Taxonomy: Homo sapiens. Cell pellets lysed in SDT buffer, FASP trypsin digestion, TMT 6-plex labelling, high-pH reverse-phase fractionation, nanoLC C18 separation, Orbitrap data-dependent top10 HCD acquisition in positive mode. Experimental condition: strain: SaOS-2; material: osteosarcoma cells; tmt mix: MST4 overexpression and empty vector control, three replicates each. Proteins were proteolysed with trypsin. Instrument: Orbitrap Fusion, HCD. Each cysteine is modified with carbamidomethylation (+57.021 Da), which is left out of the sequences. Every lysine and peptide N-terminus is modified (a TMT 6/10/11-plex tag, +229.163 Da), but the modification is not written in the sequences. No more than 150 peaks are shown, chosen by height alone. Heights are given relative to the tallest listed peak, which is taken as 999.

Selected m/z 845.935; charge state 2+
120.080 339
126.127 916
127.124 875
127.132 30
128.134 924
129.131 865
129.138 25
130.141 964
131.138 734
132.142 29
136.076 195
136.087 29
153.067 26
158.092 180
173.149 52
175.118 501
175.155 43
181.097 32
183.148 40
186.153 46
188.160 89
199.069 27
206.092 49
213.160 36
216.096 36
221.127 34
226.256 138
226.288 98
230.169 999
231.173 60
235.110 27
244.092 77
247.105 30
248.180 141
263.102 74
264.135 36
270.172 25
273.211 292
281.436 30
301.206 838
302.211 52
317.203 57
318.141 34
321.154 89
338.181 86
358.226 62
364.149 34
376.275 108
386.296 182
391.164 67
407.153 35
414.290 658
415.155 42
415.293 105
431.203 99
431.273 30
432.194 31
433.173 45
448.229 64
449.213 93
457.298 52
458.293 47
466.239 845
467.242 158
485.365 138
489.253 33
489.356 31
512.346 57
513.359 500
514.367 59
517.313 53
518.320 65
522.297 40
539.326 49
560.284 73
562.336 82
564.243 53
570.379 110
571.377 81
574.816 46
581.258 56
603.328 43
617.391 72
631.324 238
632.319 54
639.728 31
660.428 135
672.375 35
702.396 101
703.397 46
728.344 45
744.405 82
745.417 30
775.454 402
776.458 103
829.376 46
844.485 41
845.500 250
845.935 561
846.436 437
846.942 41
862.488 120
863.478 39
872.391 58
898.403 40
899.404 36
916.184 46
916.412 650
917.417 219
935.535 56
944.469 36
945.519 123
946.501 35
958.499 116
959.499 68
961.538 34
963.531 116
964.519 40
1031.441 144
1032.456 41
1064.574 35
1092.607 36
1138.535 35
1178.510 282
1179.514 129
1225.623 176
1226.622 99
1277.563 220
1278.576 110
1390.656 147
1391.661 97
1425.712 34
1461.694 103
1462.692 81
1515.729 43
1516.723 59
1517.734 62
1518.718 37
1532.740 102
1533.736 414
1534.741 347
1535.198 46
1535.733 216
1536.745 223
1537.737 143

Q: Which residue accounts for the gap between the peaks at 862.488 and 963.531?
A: The separation is 101.043, consistent with threonine (T) at residue mass 101.048.

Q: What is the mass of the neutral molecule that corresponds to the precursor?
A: Applying (m/z − 1.00728) × 2 yields 1689.855 Da.

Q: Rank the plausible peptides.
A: ALVFDSTFDQYR, 0.99

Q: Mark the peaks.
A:
230.169: cleaved tag
130.141: reporter ion
128.134: reporter ion
126.127: reporter ion
127.124: reporter ion
129.131: reporter ion
466.239: y3
301.206: b1
131.138: reporter ion
414.290: b2
916.412: y7
845.935: parent^2
175.118: y1
513.359: b3
846.436: parent^2 M+1
775.454: b5
120.080: imm F
273.211: a1
1178.510: y9
1277.563: y10
917.417: y7 M+1
136.076: imm Y
386.296: a2
158.092: y1-NH3
1225.623: b9
467.242: y3 M+1
1390.656: y11
1031.441: y8
485.365: a3
660.428: b4
1179.514: y9 M+1
945.519: b7-H2O
862.488: b6
963.531: b7
1278.576: y10 M+1
415.293: b2 M+1
776.458: b5 M+1
1226.622: b9 M+1
1391.661: y11 M+1
449.213: y3-NH3
321.154: y2-NH3
338.181: y2
244.092: DQ internal
263.102: FD internal
448.229: y3-H2O
231.173: cleaved tag M+1
514.367: b3 M+1
935.535: a7
581.258: y4
564.243: y4-NH3
302.211: b1 M+1
829.376: y6
846.942: parent^2 M+2
898.403: y7-H2O
213.160: LV internal
216.096: DQ-CO internal
899.404: y7-H2O M+1
407.153: DQY internal
364.149: TFD internal
127.132: reporter ion
132.142: reporter ion M+1
129.138: reporter ion

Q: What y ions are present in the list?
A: y1, y2, y3, y4, y6, y7, y8, y9, y10 and y11.

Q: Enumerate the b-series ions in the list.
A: b1, b2, b3, b4, b5, b6, b7 and b9.

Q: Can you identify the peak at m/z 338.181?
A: The ion observed at m/z 338.181 is y2. It represents the last 2 residues (YR), charge 1+.